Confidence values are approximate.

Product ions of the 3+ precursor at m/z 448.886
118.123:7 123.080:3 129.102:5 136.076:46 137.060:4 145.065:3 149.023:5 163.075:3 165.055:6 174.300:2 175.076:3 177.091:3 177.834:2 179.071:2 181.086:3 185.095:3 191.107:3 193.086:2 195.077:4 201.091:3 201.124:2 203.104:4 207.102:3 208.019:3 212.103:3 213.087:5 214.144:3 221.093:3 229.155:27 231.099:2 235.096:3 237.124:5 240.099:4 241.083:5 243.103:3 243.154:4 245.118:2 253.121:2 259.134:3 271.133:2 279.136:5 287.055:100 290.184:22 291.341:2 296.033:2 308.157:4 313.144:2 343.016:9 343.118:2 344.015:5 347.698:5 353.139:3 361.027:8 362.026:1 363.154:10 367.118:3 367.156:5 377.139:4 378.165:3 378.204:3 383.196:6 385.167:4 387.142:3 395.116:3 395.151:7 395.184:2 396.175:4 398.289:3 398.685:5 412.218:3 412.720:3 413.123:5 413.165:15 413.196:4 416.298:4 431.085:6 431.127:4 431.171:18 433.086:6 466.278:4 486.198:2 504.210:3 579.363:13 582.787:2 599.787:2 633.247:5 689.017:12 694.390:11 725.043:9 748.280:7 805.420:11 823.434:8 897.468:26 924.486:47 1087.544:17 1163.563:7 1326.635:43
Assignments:
466.28 y3
579.36 y4
290.18 y4^2
694.39 y5
347.70 y5^2
823.43 y6
412.22 y6^2
924.49 y7
1087.54 y8
1163.56 b9
805.42 y6-H2O
599.79 y9-H2O^2
240.10 b2-H2O
241.08 b2-NH3
504.21 b4-H2O
633.25 b5-H2O
748.28 b6-H2O
398.29 internal LRK
136.08 immonium Y
Top candidate: QEYTEDLRKY [99%]
Intensity explained: 30%
Bonds covered: 7 of 9
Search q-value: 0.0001
Source protein: Golgi-resident adenosine 3',5'-bisphosphate 3'-phosphatase (BPNT2, Q9NX62)
Measured neutral mass: 1343.636 Da
Order not shown by the fragments: Q1-E2, R8-K9

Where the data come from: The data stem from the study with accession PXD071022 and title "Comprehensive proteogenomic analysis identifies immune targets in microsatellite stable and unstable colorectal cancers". This sample is of Homo sapiens origin. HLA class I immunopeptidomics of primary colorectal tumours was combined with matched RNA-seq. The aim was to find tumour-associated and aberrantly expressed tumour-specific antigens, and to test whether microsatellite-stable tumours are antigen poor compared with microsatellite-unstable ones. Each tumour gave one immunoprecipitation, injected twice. Sample conditions: material: primary tumor tissue (sigmoid colon); clinical group: colon adenocarcinoma; extract: HLA class I peptides (W6/32 immunoprecipitation). No protease was used to prepare these peptides. These spectra were measured on Orbitrap Ascend.